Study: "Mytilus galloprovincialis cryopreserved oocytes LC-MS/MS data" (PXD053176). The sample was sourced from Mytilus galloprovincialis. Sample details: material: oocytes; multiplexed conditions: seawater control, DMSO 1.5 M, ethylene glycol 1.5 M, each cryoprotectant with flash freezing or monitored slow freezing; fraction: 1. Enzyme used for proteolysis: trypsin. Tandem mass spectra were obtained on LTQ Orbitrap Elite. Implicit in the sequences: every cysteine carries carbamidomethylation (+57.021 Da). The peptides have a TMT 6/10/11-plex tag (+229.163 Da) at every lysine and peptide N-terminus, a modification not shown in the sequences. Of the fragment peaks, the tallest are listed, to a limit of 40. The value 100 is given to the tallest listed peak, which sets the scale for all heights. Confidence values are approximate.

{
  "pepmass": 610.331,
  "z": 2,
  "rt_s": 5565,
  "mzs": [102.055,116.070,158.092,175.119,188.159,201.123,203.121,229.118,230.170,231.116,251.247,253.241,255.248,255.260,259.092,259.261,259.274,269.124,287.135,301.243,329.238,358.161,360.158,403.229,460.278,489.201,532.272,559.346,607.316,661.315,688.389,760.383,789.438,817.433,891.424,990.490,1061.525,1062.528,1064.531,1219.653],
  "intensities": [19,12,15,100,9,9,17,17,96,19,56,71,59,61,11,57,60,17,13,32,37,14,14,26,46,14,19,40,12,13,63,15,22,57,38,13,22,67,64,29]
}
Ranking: {"VMVEEVER": 0.99}
Mods: only the fixed ones
Monoisotopic mass: 1218.6481 Da
Explained intensity: 52%
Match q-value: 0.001
Source protein: Uncharacterized protein (MGAL_10B066205, A0A8B6CTF2)
Protein's organism: Mytilus galloprovincialis
Neutral mass: 1218.647 Da
Residues the ladder does not order: V6-E7
Peak identities: y1 175.119, y3 403.229, y4 532.272, y5 661.315, y6 760.383, y7 891.424, b1 329.238, b2 460.278, b3 559.346, b4 688.389, b5 817.433, y1-NH3 158.092, y2-NH3 287.135, a1 301.243, a5 789.438, parent 1219.653, VEE internal 358.161, MVE internal 360.158, MVEE internal 489.201, E immonium 102.055, tag ion 230.170